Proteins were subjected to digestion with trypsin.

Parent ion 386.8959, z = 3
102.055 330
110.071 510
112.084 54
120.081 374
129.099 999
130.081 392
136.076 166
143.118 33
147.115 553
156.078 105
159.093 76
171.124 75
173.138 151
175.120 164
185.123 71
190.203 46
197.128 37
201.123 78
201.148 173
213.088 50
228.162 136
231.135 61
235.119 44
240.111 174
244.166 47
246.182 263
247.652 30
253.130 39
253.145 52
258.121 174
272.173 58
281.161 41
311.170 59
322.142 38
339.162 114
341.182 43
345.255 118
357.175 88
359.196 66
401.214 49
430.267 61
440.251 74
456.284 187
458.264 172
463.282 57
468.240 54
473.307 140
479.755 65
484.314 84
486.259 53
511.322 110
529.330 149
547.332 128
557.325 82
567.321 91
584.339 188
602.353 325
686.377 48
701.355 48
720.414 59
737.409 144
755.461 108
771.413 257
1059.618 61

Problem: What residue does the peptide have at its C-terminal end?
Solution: K, lysine.

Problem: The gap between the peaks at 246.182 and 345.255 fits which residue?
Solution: The residue matching the gap of 99.073 is valine (V), residue mass 99.068.

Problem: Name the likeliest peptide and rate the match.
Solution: VKETVEQVVK
Reliability: 99%
Alternative assignments: none

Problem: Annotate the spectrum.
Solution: 147.115 [y1] | 102.055 [immonium E] | 602.353 [y5] | 246.182 [y2] | 584.339 [y5-H2O] | 456.284 [y4-NH3] | 458.264 [b4] | 473.307 [y4] | 345.255 [y3] | 557.325 [b5] | 440.251 [b4-H2O] | 359.196 [int(KET)] | 430.267 [a4] | 1059.618 [y9] | 686.377 [b6] | 341.182 [int(KET-H2O)]